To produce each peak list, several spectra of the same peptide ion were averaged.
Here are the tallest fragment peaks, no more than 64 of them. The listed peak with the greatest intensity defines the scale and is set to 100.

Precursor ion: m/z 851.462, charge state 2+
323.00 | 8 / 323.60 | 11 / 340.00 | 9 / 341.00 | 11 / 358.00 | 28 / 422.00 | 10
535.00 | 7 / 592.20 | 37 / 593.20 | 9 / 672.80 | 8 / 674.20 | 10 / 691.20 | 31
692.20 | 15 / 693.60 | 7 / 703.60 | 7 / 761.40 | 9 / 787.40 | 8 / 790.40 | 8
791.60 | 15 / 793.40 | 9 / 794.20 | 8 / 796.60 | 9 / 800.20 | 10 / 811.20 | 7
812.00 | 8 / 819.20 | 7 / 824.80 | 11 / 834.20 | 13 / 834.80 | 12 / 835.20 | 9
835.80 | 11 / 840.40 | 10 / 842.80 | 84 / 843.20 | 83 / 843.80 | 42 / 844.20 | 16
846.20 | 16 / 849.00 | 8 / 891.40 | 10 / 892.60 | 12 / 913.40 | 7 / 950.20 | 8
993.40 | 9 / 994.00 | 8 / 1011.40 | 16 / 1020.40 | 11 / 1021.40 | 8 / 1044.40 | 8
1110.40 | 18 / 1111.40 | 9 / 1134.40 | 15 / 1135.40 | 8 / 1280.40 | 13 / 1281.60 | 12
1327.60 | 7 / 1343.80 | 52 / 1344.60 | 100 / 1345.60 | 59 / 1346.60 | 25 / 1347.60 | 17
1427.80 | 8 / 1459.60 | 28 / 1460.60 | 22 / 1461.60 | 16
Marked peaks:
y3: 422.00
y4: 535.00
y5: 592.20
y6: 691.20
y7: 790.40
y8: 891.40
y9: 1020.40
y10: 1134.40
y12: 1344.60
y12(2+): 672.80
y13: 1459.60
b3: 358.00
b7: 811.20
b9: 1011.40
b10: 1110.40
b12: 1280.40
y6-NH3: 674.20
y12-NH3: 1327.60
b3-H2O: 340.00
b3-NH3: 341.00
b9-H2O: 993.40
p-NH3(2+): 843.20
y5 M+1: 593.20
y6 M+1: 692.20
y9 M+1: 1021.40
b10 M+1: 1111.40
y10 M+1: 1135.40
b12 M+1: 1281.60
y12 M+1: 1345.60
y13 M+1: 1460.60
Potential peptides:
1. NKDPLNETVVGLFQK - near certain
Theoretical neutral mass: 1700.9097 Da
Order taken from the database: N1-K2, P4-L5, F13-K15

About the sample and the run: The sample comes from Danio rerio. Precursor fragmentation: CID. Fragment masses are of low resolution, good to about 0.5 m/z.